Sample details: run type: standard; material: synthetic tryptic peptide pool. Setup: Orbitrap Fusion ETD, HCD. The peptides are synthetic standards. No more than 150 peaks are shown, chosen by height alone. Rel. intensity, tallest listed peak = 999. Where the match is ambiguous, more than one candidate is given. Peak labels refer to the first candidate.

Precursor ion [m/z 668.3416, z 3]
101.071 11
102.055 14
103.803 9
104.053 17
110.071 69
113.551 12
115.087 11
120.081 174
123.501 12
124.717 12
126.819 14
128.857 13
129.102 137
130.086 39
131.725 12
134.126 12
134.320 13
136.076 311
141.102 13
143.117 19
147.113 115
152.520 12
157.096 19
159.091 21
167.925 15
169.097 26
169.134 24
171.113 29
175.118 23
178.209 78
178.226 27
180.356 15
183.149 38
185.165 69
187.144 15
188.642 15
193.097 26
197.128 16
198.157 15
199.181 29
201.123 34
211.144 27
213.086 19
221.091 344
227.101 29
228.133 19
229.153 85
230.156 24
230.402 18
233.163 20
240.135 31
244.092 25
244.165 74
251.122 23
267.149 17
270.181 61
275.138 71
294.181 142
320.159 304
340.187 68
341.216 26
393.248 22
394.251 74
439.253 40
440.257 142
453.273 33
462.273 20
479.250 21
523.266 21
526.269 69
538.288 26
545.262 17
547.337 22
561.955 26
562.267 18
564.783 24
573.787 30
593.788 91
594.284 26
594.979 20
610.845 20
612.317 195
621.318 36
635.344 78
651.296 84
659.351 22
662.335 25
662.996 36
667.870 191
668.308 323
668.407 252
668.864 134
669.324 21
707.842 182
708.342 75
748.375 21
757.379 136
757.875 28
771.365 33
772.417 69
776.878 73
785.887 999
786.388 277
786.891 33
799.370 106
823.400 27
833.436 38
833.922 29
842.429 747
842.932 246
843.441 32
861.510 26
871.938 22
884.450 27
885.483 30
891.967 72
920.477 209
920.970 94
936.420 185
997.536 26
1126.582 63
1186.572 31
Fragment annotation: 785.89: y14^2+, 842.43: y15^2+, 221.09: b2, 136.08: imm Y, 320.16: b3, 786.39: y14^2+ isotope, 842.93: y15^2+ isotope, 920.48: y17^2+, 936.42: y8, 707.84: y12^2+, 120.08: imm F, 294.18: y2, 129.10: y1-H2O, 757.38: y13^2+, 147.11: y1, 799.37: y7, 920.97: y17^2+ isotope, 593.79: y10^2+, 651.30: y11^2+, 708.34: y12^2+ isotope, 776.88: y14-H2O^2+, 891.97: y16^2+, 526.27: y4, 110.07: imm H, 270.18: int(GVL), 130.09: y1-NH3, 833.44: y15-H2O^2+, 786.89: y14^2+ 2nd isotope, 843.44: y15^2+ 2nd isotope, 1186.57: y10, 171.11: int(LG), 833.92: y15-NH3^2+, 757.88: y13^2+ isotope, 193.10: a2, 561.96: y15^3+, 594.28: y10^2+ isotope, 662.34: p-H2O^3+, 748.38: y13-H2O^2+, 594.98: y16^3+, 157.10: int(GV), 143.12: int(LG-CO), 104.05: imm M
Candidates, best first:
1. YGVLGVLDHLHGTDTMFK (prob. 99%)
Elemental formula: C91H139N23O26S | Theoretical neutral mass: 2001.9982 Da | Intensity explained: 63% | Bond coverage: 13 of 17 | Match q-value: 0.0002 | Cleavage: one end was not made by the enzyme